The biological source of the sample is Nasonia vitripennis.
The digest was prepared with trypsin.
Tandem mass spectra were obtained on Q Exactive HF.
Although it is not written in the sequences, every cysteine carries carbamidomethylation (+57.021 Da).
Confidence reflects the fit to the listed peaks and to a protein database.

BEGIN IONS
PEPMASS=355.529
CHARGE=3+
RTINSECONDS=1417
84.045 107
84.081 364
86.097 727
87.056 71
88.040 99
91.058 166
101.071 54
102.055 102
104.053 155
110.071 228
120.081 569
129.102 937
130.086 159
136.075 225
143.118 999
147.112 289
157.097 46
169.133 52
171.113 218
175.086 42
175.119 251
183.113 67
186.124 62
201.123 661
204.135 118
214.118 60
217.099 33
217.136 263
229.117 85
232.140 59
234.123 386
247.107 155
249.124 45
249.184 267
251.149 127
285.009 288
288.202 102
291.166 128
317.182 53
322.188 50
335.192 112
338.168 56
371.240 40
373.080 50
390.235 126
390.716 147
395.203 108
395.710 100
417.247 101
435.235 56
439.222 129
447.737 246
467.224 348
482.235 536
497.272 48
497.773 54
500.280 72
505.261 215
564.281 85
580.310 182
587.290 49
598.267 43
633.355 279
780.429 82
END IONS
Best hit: AVNFKDVSGK (99%)
Mods: none | Calculated mass: 1063.5662 Da | Matched intensity: 44% | Backbone bonds with an ion: 9 of 9 | From protein: Elongation factor 1-alpha (100114226, A0A7M7LUH4) | Residues: 440-449 | Species: Nasonia vitripennis | Measured neutral mass: 1063.565 Da | Residues the ladder does not order: none
Annotation: y1 (147.112); y2 (204.135); y3 (291.166); y4 (390.235); y5 (505.261); y6 (633.355); y6 2+ (317.182); y7 (780.429); y7 2+ (390.716); y8 2+ (447.737); y9 2+ (497.272); b2 (171.113); y1-H2O (129.102); y1-NH3 (130.086); y2-H2O (186.124); y8-NH3 2+ (439.222); a2 (143.118); Imm-K-NH3 (84.081); Imm-N (87.056); Imm-D (88.040); Imm-F (120.081); y9 2+ isotope (497.773)